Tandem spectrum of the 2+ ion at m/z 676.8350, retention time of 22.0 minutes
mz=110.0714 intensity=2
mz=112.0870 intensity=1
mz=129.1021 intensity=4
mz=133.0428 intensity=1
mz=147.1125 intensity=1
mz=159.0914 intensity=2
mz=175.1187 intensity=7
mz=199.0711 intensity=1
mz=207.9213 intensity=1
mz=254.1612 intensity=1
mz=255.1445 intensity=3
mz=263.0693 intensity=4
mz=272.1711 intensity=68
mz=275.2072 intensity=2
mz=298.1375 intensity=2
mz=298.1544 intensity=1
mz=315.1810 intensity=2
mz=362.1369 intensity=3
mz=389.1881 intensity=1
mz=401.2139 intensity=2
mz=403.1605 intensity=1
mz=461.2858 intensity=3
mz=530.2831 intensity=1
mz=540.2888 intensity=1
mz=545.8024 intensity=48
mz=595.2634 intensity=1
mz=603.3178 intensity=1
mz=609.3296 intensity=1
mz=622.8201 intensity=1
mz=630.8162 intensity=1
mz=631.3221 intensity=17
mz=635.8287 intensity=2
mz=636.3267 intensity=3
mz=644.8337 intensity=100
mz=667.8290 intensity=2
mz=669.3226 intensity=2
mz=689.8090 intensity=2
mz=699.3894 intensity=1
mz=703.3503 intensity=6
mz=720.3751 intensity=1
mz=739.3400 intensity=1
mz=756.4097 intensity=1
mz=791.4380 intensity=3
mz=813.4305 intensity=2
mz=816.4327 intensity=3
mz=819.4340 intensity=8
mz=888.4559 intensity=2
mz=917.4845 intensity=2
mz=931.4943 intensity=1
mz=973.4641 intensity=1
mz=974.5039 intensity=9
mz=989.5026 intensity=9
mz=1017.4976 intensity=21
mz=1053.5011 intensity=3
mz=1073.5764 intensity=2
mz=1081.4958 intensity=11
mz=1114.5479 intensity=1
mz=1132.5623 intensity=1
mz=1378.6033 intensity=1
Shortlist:
- M[+15.9949]DVGTIYREPR - 99%
Molecular formula: C57H93N17O19S
Calculated mass: 1351.6554 Da
Mass error: +0.0 ppm
Cleavages seen: 7 of 10
Protein: Dysferlin (DYSF, O75923)
Protein positions: 303-313
Explained peaks: precursor-CH4SO(2+) at 644.8337, y2 at 272.1711, y9(2+) at 545.8024, b9-CH4SO at 1017.4976, b9 at 1081.4958, y8-NH3 at 974.5039, y1 at 175.1187, y5-NH3 at 703.3503, b2 at 263.0693, b3 at 362.1369, a9 at 1053.5011, y6-NH3 at 816.4327, y2-NH3 at 255.1445, precursor-H2O(2+) at 667.8290, y7-NH3 at 917.4845, b8-CH4SO at 888.4559, b3-CH4SO at 298.1375, y9-NH3 at 1073.5764, y3 at 401.2139, y10(2+) at 603.3178, y4-NH3 at 540.2888, b2-CH4SO at 199.0711, y5 at 720.3751, imm(R-NH3) at 112.0870, y2-H2O at 254.1612, b10-CH4SO at 1114.5479

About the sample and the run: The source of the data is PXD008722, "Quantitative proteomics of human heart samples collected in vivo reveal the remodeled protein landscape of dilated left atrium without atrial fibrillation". The biological material was derived from Homo sapiens. Conditions of this sample: material: right atrium biopsy; clinical group: mitral valve regurgitation; fraction: 11. Enzymatic digestion was performed using trypsin. Acquisition: HCD on Q Exactive.